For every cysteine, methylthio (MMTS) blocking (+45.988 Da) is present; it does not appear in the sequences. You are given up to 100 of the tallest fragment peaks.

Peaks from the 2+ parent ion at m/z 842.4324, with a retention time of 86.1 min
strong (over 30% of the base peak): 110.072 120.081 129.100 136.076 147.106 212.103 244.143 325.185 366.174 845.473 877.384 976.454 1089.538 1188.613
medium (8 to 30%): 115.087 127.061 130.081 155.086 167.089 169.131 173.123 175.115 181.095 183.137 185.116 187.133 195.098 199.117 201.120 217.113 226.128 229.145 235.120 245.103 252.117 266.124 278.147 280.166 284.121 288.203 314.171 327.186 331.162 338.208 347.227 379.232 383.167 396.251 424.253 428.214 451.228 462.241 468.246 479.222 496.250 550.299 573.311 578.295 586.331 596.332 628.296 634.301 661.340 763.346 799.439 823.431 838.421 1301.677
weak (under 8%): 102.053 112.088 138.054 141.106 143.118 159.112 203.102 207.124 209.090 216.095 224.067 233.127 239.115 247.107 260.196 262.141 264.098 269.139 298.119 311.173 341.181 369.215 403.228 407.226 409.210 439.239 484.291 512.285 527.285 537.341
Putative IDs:
#1 GNPNLVIVNEGDDSLK | firm
Modified residues: none; Formula: C71H118N20O27; Mass error: +1.6 ppm; Explained intensity: 28%; Bond coverage: 9 of 15; Precursor neutral mass: 1682.850 Da; Order not fixed by the main ion series: G1-N4, G11-D13, L15-K16
Assigned peaks: y2 = 260.196, y3 = 347.227, y6 = 634.301, y7 = 763.346, y8 = 877.384, y9 = 976.454, y10 = 1089.538, y11 = 1188.613, y12 = 1301.677, b4 = 383.167, b5 = 496.250, b5-17 = 479.222, b6-17 = 578.295, internal-PNL = 325.185, internal-PNLV = 424.253, internal-PNLVI = 537.341, imm. E = 102.053

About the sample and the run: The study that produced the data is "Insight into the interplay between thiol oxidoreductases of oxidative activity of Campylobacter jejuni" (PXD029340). Taxonomy: Campylobacter jejuni subsp. jejuni 81116. Protein cleavage by trypsin. Source instrument: Q Exactive.